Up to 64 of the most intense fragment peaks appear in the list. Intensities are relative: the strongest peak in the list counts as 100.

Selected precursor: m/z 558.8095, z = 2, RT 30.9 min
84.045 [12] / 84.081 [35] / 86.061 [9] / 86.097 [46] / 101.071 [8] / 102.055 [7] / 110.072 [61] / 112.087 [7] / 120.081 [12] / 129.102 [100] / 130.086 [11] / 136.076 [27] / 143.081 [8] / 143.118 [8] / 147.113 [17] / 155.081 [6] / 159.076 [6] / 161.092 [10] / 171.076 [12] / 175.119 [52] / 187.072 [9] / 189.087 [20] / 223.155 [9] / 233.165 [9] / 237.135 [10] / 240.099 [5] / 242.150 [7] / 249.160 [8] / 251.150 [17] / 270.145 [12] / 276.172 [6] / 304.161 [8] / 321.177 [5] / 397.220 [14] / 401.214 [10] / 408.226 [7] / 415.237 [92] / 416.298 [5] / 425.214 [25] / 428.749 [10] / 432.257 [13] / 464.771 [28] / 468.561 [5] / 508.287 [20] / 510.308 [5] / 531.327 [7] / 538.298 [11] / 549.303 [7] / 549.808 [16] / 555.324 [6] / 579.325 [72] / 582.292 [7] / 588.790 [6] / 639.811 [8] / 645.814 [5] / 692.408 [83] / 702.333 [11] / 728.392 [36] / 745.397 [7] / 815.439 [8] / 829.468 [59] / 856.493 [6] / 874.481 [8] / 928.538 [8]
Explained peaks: y1+ +R (175.119), y2+ +E (304.161), y3+ +K (432.257), y4+ +F (579.325), y5+ +L (692.408), y6+ +H (829.468), y6++ (415.237), y7+ +V (928.538), y7++ (464.771), y8++ +S (508.287), b2+ +TS (189.087), b4+ +VH (425.214), b5+ +L (538.298), b2-H2O+ (171.076), b3-H2O+ (270.145), a2+ (161.092), a4+ (397.220), p-H2O++ (549.808), internal HL-CO (223.155), internal VH (237.135), internal HL (251.150), internal FK (276.172), immonium E-H2O (84.045), immonium K-NH3 (84.081), immonium L/I (86.097), immonium E (102.055), immonium H (110.072), immonium R-NH3 (112.087), immonium F (120.081)
Candidate sequences: {"TSVHLFKER": "99%"}
Modifications: none
Monoisotopic mass: 1115.6087 Da
Precursor error: -3.8 ppm
Bond coverage: 8 of 8
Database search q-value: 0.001
Protein match: Coagulation factor XIII A chain (F13A1, P00488)
Taxon: Homo sapiens
Observed mass: 1115.604 Da

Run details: The biological source of the sample is Homo sapiens. Recorded for this sample: material: healthy skin; clinical group: healthy volunteer. Digestion: trypsin. The instrument was Q Exactive, and the fragmentation method was HCD.